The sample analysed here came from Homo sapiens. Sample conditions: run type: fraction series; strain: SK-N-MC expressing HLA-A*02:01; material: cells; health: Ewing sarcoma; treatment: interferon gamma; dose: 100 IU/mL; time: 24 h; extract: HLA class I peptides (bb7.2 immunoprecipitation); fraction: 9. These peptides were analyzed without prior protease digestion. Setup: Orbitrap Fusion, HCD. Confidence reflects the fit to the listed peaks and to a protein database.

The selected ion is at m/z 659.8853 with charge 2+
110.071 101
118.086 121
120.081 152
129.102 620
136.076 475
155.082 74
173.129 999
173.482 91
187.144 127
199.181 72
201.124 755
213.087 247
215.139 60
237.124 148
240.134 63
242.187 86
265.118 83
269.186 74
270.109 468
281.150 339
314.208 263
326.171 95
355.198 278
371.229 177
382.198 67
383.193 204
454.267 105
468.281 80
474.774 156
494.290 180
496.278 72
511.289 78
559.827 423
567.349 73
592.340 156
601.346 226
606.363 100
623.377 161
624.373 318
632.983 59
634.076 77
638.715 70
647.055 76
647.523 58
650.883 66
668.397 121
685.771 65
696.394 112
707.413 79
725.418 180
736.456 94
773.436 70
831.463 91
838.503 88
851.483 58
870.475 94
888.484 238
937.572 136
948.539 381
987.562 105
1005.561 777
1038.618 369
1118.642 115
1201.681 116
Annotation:
118.086  y1 +V
281.150  y2 +Y
382.198  y3 +T
623.377  y5 +KI
736.456  y6 +I
851.483  y7 +D
948.539  y8 +P
474.774  y8(2+)
1005.561  y9 +G
1118.642  y10 +I
559.827  y10(2+)
201.124  b2 +SL
314.208  b3 +I
371.229  b4 +G
468.281  b5 +P
696.394  b7 +DI
937.572  b9 +KI
1038.618  b10 +T
1201.681  b11 +Y
601.346  b11(2+)
592.340  b11-H2O(2+)
173.129  a2
668.397  a7
650.883  precursor-H2O(2+)
155.082  int GP
187.144  int IT-CO
213.087  int PD
215.139  int IT
237.124  int TY-CO
242.187  int IK
265.118  int TY
270.109  int GPD
326.171  int PDI
383.193  int IGPD
454.267  int PDIK
567.349  int PDIKI
136.076  immonium Y
Leading candidate: SLIGPDIKITYV
Estimated confidence: near certain, 99%
Modifications: none
Formula: C62H103N13O18
Theoretical neutral mass: 1317.7544 Da
Mass error: +1.2 ppm
Share of listed intensity explained: 71%
Bonds covered: 9 of 11
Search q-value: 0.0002
Protein: Multiple PDZ domain protein (MPDZ, O75970)
Protein positions: 1078-1089
Taxon: Homo sapiens
Precursor neutral mass: 1317.756 Da